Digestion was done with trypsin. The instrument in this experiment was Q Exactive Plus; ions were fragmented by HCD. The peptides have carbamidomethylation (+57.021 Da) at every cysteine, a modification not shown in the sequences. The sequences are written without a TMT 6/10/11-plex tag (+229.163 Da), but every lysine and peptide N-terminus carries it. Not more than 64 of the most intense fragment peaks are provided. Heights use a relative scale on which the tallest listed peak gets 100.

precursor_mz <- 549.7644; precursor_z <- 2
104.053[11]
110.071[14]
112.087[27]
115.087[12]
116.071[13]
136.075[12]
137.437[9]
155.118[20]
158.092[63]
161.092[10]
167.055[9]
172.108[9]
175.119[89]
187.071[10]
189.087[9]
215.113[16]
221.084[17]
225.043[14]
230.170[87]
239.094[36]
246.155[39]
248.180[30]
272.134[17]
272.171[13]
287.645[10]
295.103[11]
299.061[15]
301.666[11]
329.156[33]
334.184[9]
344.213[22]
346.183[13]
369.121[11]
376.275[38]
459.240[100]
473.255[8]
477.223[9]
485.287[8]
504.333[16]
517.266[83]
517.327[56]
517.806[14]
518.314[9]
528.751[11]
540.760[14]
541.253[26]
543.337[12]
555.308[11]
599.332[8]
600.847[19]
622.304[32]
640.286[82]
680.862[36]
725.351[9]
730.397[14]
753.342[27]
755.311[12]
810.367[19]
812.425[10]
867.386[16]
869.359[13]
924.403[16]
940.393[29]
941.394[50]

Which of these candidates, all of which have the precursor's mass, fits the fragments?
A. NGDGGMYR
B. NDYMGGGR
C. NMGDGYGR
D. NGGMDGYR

NDYMGGGR, option B. How many b and y ions match? 4 for A, 12 for B, 5 for C and 4 for D.

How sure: confident, 99%
Interpreted peaks:
b2: 459.240
y1: 175.119
intact tag: 230.170
y6: 640.286
y1-NH3: 158.092
y4-NH3: 329.156
b3: 622.304
b4: 753.342
R-NH3 immonium: 112.087
prec-NH3^2: 541.253
b1: 344.213
b5: 810.367
y3-NH3: 272.134
b7: 924.403
y2-NH3: 215.113
b6: 867.386
prec-H2O^2: 540.760
y4: 346.183
y7: 755.311
Y immonium: 136.075
M immonium: 104.053
a4: 725.351
y5: 477.223